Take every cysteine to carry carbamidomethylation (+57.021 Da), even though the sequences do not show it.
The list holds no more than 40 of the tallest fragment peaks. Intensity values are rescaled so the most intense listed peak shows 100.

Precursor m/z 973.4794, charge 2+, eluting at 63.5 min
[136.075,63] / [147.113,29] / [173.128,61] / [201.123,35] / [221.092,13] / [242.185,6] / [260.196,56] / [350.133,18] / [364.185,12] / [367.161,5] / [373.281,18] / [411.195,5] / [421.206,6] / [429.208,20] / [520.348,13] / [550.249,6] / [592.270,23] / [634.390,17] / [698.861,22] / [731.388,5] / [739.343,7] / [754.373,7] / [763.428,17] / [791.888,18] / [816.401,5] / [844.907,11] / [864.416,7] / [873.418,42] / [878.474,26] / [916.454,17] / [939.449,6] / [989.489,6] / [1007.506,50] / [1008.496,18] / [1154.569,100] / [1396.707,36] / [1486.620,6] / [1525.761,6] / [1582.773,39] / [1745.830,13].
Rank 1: SIYGEK(+114.04)FEDENFILK
Chance of being right: 99%
Modifications: a diglycine remnant of ubiquitin on K6 | Formula: C89H132N20O29 | Calculated monoisotopic mass: 1944.9469 Da | Precursor mass error: -1.4 ppm | Intensity explained: 89% | Bonds covered: 12 of 14 | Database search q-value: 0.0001 | From protein: Peptidyl-prolyl cis-trans isomerase A (Ppia, P17742) | Position in protein: 77-91 | Protein's organism: Mus musculus | Precursor neutral mass: 1944.944 Da | Order taken from the database: S1-I2, E8-D9
Interpreted peaks: {"imm(Y)": 136.075, "y1": 147.113, "a2": 173.128, "b2": 201.123, "int YG": 221.092, "y2-H2O": 242.185, "y2": 260.196, "int YGE": 350.133, "b3": 364.185, "y3": 373.281, "int GEK(+114.04)-H2O": 411.195, "b4": 421.206, "int GEK(+114.04)": 429.208, "y4": 520.348, "b5": 550.249, "b9++": 592.270, "y5": 634.390, "y10++": 698.861, "y11-H2O++": 754.373, "y6": 763.428, "y12++": 791.888, "y13-H2O++": 864.416, "y13++": 873.418, "b7": 939.449, "y8-H2O": 989.489, "y8": 1007.506, "y9": 1154.569, "y10": 1396.707, "y11": 1525.761, "y12": 1582.773, "y13": 1745.830}

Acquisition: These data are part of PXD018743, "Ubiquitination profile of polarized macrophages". Organism of origin: Mus musculus. Sample conditions: material: macrophages; treatment: lipopolysaccharide; extract: K-ε-GG ubiquitin remnant peptide enrichment. Digestion protease: trypsin. Instrument: Q Exactive (fragmentation by HCD).